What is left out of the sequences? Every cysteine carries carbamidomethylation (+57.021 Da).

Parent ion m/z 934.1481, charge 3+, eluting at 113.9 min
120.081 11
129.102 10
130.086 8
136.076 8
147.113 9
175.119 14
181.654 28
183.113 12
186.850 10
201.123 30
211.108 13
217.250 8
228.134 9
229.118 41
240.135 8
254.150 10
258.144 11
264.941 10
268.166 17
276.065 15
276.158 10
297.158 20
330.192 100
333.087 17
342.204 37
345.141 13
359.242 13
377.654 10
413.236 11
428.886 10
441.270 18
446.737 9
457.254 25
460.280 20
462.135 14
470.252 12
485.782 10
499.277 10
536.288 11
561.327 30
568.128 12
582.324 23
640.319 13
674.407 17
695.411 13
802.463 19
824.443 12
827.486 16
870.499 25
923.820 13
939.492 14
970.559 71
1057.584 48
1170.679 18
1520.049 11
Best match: EVIVATGADTVICDGELSPAQLTALEK
Estimated confidence: 90%
Not ruled out: n/a
Calculated mass: 2799.4212 Da
Precursor mass error: +0.5 ppm
Cleavages seen: 12 of 26
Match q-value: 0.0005
Order taken from the database: E1-V2, A5-E16, P19-A20, A24-L25
Peak annotations:
129.102: y1-18
130.086: y1-17
147.113: y1
201.123: a2
211.108: b2-18
229.118: b2
258.144: y2-18
276.065: CD internal
276.158: y2
297.158: PAQ internal
333.087: CDG internal
342.204: b3
345.141: TGAD internal
441.270: b4
460.280: y4
485.782: y9(2+)
561.327: y5
582.324: PAQLTA internal
674.407: y6
802.463: y7
939.492: b10-18
970.559: y9
1057.584: y10
1170.679: y11

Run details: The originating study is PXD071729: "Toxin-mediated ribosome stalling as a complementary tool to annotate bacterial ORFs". In terms of species, the sample is from Mycobacterium tuberculosis H37Rv. The protein sample was treated with trypsin for digestion. The instrument in this experiment was Orbitrap Eclipse.